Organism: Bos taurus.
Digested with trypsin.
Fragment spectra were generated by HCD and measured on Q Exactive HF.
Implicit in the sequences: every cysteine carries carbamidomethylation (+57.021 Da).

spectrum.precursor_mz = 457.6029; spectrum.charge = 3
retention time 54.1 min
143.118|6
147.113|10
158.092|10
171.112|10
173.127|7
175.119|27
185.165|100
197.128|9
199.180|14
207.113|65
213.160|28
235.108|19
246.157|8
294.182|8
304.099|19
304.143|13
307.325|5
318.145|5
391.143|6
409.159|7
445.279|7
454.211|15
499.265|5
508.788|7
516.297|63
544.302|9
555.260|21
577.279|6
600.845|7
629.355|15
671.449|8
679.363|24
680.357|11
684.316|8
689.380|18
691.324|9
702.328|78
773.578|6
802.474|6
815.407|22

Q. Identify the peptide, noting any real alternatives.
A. LGLAAIVRPSSMR, probability 99%

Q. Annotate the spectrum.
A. 143.118 a2 | 158.092 y1-NH3 | 171.112 b2 | 175.119 y1 | 508.788 y9^2 | 544.302 y10^2 | 577.279 y5 | 600.845 y11^2 | 629.355 y12^2 | 815.407 y7-NH3

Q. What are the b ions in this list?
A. b2.

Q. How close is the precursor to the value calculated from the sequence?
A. From the calculated m/z, 457.6027, an error of +0.4 ppm follows.